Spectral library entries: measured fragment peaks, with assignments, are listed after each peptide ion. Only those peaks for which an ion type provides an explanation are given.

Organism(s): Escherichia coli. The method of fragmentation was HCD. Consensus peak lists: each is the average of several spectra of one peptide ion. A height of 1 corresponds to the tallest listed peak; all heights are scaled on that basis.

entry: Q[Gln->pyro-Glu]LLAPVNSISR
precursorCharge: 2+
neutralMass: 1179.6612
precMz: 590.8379
mzs: [84.045, 86.097, 87.056, 141.102, 157.134, 158.092, 169.097, 175.119, 185.128, 197.128, 199.181, 225.123, 227.176, 262.151, 310.212, 311.171, 338.207, 375.235, 378.207, 386.719, 398.204, 409.244, 422.238, 462.268, 559.285, 576.310, 675.379, 754.419, 755.406, 772.431, 843.468]
intensities: [0.05, 1.00, 0.02, 0.03, 0.03, 0.02, 0.03, 0.10, 0.03, 0.11, 0.02, 0.03, 0.01, 0.03, 0.11, 0.04, 0.40, 0.02, 0.03, 0.22, 0.02, 0.04, 0.03, 0.04, 0.02, 0.21, 0.08, 0.02, 0.04, 0.83, 0.06]
annotation: ["a(1)", "L/I immonium", "N immonium", "int(AP-CO)", "int(LA-CO)", "y(1)-NH3", "int(AP)", "y(1)", "int(LA)", "a(2)", "int(LL-CO)", "b(2)", "int(LL)", "y(2)", "a(3)", "int(PVN)", "b(3)", "y(3)", "y(7)-NH3++", "y(7)++", "int(PVNS)", "b(4)", "y(8)++", "y(4)", "y(5)-NH3", "y(5)", "y(6)", "y(7)-H2O", "y(7)-NH3", "y(7)", "y(8)"]
How sure: almost certain, 99%

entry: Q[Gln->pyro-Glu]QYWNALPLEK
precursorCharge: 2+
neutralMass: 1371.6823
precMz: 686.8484
mzs: [147.113, 159.091, 240.097, 258.144, 276.155, 322.153, 340.185, 350.149, 403.162, 464.191, 468.278, 486.291, 561.246, 589.238, 599.375, 670.409, 774.316, 784.455, 970.530]
intensities: [0.12, 0.47, 0.15, 0.12, 0.13, 0.08, 0.11, 0.08, 0.15, 0.03, 0.04, 1.00, 0.05, 0.14, 0.11, 0.17, 0.39, 0.36, 0.05]
annotation: ["y(1)", "W immonium", "b(2)", "y(2)-H2O", "y(2)", "int(YW-CO)", "int(PLE)", "int(YW)", "b(3)", "int(YWN)", "y(4)-H2O", "y(4)", "a(4)", "b(4)", "y(5)", "y(6)", "b(6)", "y(7)", "y(8)"]
How sure: almost certain, 99%

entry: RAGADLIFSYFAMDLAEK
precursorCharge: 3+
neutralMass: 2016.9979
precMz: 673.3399
mzs: [147.113, 191.119, 201.124, 207.113, 217.099, 219.114, 229.119, 235.108, 258.146, 276.157, 318.113, 347.194, 349.204, 457.250, 460.279, 465.183, 471.233, 575.306, 584.318, 669.408, 697.403, 706.346, 777.385, 816.476, 844.472, 903.505, 913.493, 924.453, 931.501, 1066.570, 1087.518, 1094.566, 1174.551, 1321.618]
intensities: [0.15, 0.10, 0.08, 0.07, 0.10, 0.10, 0.07, 0.08, 0.12, 0.11, 0.08, 0.19, 0.07, 0.07, 0.21, 0.07, 0.59, 0.20, 0.94, 0.28, 1.00, 0.32, 0.55, 0.11, 0.22, 0.06, 0.44, 0.53, 0.26, 0.13, 0.16, 0.23, 0.18, 0.09]
annotation: ["y(1)", "int(FA-CO)", "int(DL-CO)", "int(FS-CO)", "int(FS-H2O)", "int(FA)", "int(DL)", "int(FS)", "y(2)-H2O", "y(2)", "int(AMD)", "y(3)", "b(7)++", "b(9)-H2O++", "y(4)", "int(FAMD)", "b(5)", "y(5)", "b(6)", "a(7)", "b(7)", "y(6)", "y(7)", "a(8)", "b(8)", "a(9)", "b(9)-H2O", "y(8)", "b(9)", "a(10)", "y(9)", "b(10)", "y(10)", "y(11)"]
How sure: almost certain, 99%

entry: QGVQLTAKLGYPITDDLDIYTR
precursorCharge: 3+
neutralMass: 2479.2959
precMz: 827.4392
mzs: [171.113, 175.119, 183.149, 211.144, 233.129, 261.124, 276.166, 312.192, 318.145, 334.176, 427.218, 439.230, 542.246, 552.314, 652.329, 661.335, 667.341, 742.866, 780.422, 895.452, 1010.479, 1111.526, 1224.609, 1321.664]
intensities: [0.06, 0.13, 0.58, 0.32, 0.04, 0.06, 0.05, 0.08, 0.05, 0.09, 0.06, 0.11, 0.06, 0.17, 0.14, 0.93, 0.12, 0.17, 0.14, 0.17, 0.30, 1.00, 0.24, 0.58]
annotation: ["int(LG)", "y(1)", "int(PI-CO)", "int(PI)", "int(YP-CO)", "int(YP)", "y(2)", "int(PIT)", "int(GYP)", "y(5)++", "int(PITD)", "y(3)", "int(PITDD)", "y(4)", "y(11)-H2O++", "y(11)++", "y(5)", "y(12)++", "y(6)", "y(7)", "y(8)", "y(9)", "y(10)", "y(11)"]
How sure: almost certain, 99%

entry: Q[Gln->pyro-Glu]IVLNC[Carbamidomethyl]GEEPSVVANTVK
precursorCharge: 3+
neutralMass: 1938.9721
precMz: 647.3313
mzs: [143.118, 147.113, 157.097, 159.077, 167.081, 171.113, 173.129, 183.113, 185.092, 187.072, 197.128, 200.139, 201.124, 218.059, 225.123, 227.103, 228.134, 241.082, 246.181, 259.092, 266.150, 269.125, 275.081, 284.160, 287.135, 296.197, 324.192, 327.203, 332.102, 347.102, 347.229, 383.229, 388.165, 409.281, 437.276, 457.769, 461.145, 461.272, 476.145, 532.310, 551.320, 631.378, 711.350, 730.446, 817.478, 896.521, 914.532, 1043.574, 1229.637]
intensities: [0.09, 0.33, 0.19, 0.08, 0.15, 0.08, 0.11, 0.09, 0.23, 0.13, 0.31, 0.08, 0.16, 0.14, 0.09, 0.12, 0.23, 0.09, 0.11, 0.10, 0.13, 0.08, 0.42, 0.12, 0.09, 0.20, 0.62, 0.15, 0.10, 0.33, 0.12, 0.08, 0.09, 0.10, 0.18, 0.36, 0.20, 0.23, 0.23, 0.74, 0.11, 1.00, 0.25, 0.38, 0.46, 0.17, 0.88, 0.13, 0.13]
annotation: ["int(VA-CO)", "y(1)", "int(PS-CO)", "int(GE-CO)", "int(PS-H2O)", "int(VA)", "int(TV-CO)", "int(TV-H2O)", "int(PS)", "int(GE)", "a(2)", "int(LN-CO)", "int(TV)", "int(C[Carbamidomethyl]G)", "b(2)", "int(EP)", "int(LN)", "int(EE-H2O)", "y(2)", "int(EE)", "int(PSV-H2O)", "int(ANT-H2O)", "int(NC[Carbamidomethyl])", "int(PSV)", "int(ANT)", "a(3)", "b(3)", "int(VLN)", "int(NC[Carbamidomethyl]G)", "int(C[Carbamidomethyl]GE)", "y(3)", "int(PSVV)", "int(LNC[Carbamidomethyl])", "a(4)", "b(4)", "y(9)++", "int(NC[Carbamidomethyl]GE)", "y(4)", "int(C[Carbamidomethyl]GEE)", "y(5)", "b(5)", "y(6)", "b(6)", "y(7)", "y(8)", "y(9)-H2O", "y(9)", "y(10)", "y(12)"]
How sure: almost certain, 99%